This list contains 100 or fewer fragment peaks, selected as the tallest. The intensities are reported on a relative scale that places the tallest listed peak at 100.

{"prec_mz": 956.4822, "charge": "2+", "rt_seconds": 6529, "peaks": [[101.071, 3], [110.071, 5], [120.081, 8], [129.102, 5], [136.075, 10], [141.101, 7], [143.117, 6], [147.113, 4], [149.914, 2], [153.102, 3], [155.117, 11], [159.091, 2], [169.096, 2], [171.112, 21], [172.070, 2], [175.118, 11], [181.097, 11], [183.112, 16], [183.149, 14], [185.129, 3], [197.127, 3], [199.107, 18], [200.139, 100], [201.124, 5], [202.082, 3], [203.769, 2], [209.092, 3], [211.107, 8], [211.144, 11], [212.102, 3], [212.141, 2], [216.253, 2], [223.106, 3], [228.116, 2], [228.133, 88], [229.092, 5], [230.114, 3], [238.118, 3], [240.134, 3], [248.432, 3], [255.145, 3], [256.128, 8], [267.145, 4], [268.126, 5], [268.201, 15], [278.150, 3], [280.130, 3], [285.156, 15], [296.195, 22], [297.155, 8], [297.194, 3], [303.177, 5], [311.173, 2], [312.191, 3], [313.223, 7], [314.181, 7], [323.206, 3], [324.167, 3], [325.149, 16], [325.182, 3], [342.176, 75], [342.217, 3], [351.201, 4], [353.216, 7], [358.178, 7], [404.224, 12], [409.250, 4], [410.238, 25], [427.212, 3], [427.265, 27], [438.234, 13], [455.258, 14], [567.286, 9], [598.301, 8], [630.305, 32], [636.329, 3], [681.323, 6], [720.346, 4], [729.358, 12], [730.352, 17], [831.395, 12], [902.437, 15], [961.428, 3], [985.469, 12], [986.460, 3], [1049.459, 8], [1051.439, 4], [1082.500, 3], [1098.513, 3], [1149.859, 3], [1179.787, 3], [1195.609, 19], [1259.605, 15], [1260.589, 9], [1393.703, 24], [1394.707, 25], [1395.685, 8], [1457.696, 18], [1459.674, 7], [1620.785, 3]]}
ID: NIGGLPTPLM[Oxidation]ATYYTQR (99%)
Modified residues: oxidation on M10; Elemental formula: C85H134N22O26S; Error: -3.2 ppm; Share of listed intensity explained: 71%; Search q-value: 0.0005
Fragment matches: 200.139 (a2), 228.133 (b2), 342.176 (b4), 630.305 (y10 2+), 427.265 (a5), 1394.707 (y12-CH4SO M+1), 1393.703 (y12-CH4SO), 171.112 (internal IG), 1195.609 (y10-CH4SO), 1457.696 (y12), 199.107 (internal PT), 730.352 (y5), 325.149 (b4-NH3), 1259.605 (y10), 902.437 (y7), 285.156 (b3), 455.258 (b5), 183.149 (internal LP-CO), 438.234 (b5-NH3), 729.358 (y12 2+), 404.224 (y3), 985.469 (y8-CH4SO), 831.395 (y6), 181.097 (internal PT-H2O), 211.144 (internal LP), 175.118 (y1), 136.075 (immonium Y), 567.286 (y4), 211.107 (b2-NH3), 1049.459 (y8), 358.178 (internal PLM[Oxidation]), 314.181 (a4), 143.117 (internal IG-CO), 268.126 (b3-NH3), 303.177 (y2), 720.346 (y12-H2O 2+), 267.145 (b3-H2O), 212.102 (internal TQ-H2O), 230.114 (internal TQ), 324.167 (b4-H2O), 101.071 (immonium Q), 636.329 (b7-NH3), 312.191 (internal LPT)

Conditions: For digestion, trypsin was used. MS2 spectra: HCD, acquired on Q Exactive.